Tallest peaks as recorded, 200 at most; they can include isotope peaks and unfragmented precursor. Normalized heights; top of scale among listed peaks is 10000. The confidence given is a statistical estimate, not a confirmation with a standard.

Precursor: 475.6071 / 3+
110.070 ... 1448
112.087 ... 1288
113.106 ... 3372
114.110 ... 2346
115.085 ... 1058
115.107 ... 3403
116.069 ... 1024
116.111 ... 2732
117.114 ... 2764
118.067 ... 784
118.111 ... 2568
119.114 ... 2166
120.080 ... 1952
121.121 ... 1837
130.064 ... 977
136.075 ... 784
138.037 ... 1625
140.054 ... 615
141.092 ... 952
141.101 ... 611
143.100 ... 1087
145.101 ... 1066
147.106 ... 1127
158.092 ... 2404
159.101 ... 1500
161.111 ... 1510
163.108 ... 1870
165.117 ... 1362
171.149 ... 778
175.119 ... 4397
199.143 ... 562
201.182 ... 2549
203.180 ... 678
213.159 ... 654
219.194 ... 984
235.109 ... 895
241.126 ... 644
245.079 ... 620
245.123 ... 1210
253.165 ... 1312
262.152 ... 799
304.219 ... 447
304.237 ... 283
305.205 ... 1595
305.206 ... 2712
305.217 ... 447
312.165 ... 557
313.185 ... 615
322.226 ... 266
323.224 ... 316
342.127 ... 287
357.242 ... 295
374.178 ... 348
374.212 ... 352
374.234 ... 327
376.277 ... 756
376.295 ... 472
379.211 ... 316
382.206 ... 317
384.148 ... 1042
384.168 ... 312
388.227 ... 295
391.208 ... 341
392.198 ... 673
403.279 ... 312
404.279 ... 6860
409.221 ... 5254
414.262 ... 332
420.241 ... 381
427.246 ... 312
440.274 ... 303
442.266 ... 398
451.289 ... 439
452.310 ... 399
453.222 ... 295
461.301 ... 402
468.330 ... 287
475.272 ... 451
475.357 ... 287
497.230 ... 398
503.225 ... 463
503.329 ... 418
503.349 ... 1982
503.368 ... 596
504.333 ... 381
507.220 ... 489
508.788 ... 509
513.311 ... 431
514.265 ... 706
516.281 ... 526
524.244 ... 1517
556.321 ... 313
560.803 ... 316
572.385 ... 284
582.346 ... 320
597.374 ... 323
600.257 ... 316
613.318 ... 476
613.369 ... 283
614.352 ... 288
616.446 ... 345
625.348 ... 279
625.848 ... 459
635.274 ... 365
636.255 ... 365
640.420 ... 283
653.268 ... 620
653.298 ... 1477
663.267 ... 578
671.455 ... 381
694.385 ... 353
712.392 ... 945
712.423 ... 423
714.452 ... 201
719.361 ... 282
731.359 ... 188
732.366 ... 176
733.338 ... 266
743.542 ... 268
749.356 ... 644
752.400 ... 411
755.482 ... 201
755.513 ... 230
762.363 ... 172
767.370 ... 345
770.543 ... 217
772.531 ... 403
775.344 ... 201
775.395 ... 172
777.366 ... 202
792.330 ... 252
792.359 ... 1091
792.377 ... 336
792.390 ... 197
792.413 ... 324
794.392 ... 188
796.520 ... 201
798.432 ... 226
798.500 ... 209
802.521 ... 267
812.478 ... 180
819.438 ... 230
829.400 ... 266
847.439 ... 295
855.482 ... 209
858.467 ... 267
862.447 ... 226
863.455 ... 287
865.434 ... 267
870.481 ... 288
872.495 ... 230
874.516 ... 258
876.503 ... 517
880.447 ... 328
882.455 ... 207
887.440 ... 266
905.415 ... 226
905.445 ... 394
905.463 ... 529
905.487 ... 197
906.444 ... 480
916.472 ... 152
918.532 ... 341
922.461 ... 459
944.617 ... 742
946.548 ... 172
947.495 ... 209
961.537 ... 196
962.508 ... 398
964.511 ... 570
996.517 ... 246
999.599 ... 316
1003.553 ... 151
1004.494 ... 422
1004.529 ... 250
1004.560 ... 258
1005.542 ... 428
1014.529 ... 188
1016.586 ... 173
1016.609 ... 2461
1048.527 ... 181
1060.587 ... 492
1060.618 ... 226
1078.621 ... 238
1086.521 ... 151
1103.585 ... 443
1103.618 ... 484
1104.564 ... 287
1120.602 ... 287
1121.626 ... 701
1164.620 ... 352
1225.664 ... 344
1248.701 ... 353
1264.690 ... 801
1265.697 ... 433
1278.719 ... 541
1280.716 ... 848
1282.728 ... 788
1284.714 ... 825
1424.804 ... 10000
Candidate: (itraq8)-VVIREDFSR
Confidence: 99%
Runners-up: n/a
Mass error: -6.7 ppm
Intensity explained: 44%
Observed mass: 1423.799 Da
Order not shown by the fragments: I3-R4
Peaks accounted for:
- 175.119: y1
- 262.152: y2
- 409.221: y3
- 524.244: y4
- 653.298: y5
- 922.461: y7
- 404.279: b1
- 503.349: b2
- 772.531: b4
- 451.289: b5++
- 1016.609: b6
- 582.346: b7++
- 625.848: b8++
- 158.092: y1-NH3
- 245.123: y2-NH3
- 391.208: y3-H2O
- 392.198: y3-NH3
- 507.220: y4-NH3
- 635.274: y5-H2O
- 636.255: y5-NH3
- 792.359: y6-NH3
- 905.445: y7-NH3
- 453.222: y7-NH3++
- 1004.529: y8-NH3
- 755.513: b4-NH3
- 1424.804: parent
- 112.087: imm R-NH3
- 113.106: tag reporter
- 114.110: tag reporter
- 115.107: tag reporter
- 116.111: tag reporter
- 117.114: tag reporter
- 118.111: tag reporter
- 119.114: tag reporter
- 121.121: tag reporter

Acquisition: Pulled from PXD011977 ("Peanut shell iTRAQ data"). The biological material was derived from Arachis hypogaea. Proteins were subjected to digestion with trypsin. The mass spectrometer used for acquisition was TripleTOF 5600.